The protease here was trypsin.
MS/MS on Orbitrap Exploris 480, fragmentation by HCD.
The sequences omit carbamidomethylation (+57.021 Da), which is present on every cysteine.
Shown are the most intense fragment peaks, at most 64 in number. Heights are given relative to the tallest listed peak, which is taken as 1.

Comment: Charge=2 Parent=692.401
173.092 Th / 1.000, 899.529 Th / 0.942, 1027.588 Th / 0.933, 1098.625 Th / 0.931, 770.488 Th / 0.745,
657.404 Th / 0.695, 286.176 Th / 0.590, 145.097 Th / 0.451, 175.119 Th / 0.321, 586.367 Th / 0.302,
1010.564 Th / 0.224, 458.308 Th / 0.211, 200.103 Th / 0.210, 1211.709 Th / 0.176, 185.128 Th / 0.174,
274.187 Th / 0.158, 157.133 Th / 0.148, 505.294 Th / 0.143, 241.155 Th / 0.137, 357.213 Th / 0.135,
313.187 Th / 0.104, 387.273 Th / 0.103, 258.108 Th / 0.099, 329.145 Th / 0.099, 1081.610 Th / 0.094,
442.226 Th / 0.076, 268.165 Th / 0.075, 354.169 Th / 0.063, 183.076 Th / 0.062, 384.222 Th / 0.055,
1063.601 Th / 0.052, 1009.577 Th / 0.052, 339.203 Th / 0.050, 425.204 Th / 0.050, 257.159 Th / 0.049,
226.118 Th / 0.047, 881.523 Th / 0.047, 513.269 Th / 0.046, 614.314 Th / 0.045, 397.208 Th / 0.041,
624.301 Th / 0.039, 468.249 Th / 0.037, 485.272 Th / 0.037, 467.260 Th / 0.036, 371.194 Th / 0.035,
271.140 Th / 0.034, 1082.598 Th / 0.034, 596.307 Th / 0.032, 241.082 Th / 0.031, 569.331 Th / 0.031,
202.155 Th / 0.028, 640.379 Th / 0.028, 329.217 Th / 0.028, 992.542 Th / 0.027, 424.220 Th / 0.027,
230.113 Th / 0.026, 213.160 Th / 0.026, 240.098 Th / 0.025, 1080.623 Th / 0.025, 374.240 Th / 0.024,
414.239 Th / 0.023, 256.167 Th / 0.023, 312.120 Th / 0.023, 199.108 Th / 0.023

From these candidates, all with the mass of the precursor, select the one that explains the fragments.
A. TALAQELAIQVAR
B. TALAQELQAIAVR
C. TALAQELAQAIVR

Best fit: C
Matching the b and y ions to the spectrum gives 13 for A, 14 for B and 16 for C.

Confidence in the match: confident, 99%
Identified fragments: 175.119 [y1 +R]; 274.187 [y2 +V]; 387.273 [y3 +I]; 458.308 [y4 +A]; 586.367 [y5 +Q]; 657.404 [y6 +A]; 770.488 [y7 +L]; 899.529 [y8 +E]; 1027.588 [y9 +Q]; 1098.625 [y10 +A]; 1211.709 [y11 +L]; 173.092 [b2 +TA]; 286.176 [b3 +L]; 357.213 [b4 +A]; 485.272 [b5 +Q]; 614.314 [b6 +E]; 257.159 [y2-NH3]; 640.379 [y6-NH3]; 881.523 [y8-H2O]; 1009.577 [y9-H2O]; 1010.564 [y9-NH3]; 505.294 [y9-H2O++]; 1080.623 [y10-H2O]; 268.165 [b3-H2O]; 339.203 [b4-H2O]; 467.260 [b5-H2O]; 468.249 [b5-NH3]; 596.307 [b6-H2O]; 145.097 [a2]; 329.217 [a4]; 157.133 [AL-CO internal]; 185.128 [AL internal]; 200.103 [AQ internal]; 213.160 [IV internal]; 230.113 [QE-CO internal]; 240.098 [QE-H2O internal]; 256.167 [ALA internal]; 258.108 [QE internal]; 271.140 [AQA internal]; 313.187 [LAQ internal]; 329.145 [AQE internal]; 371.194 [QEL internal]; 384.222 [ALAQ internal]; 442.226 [LAQE internal]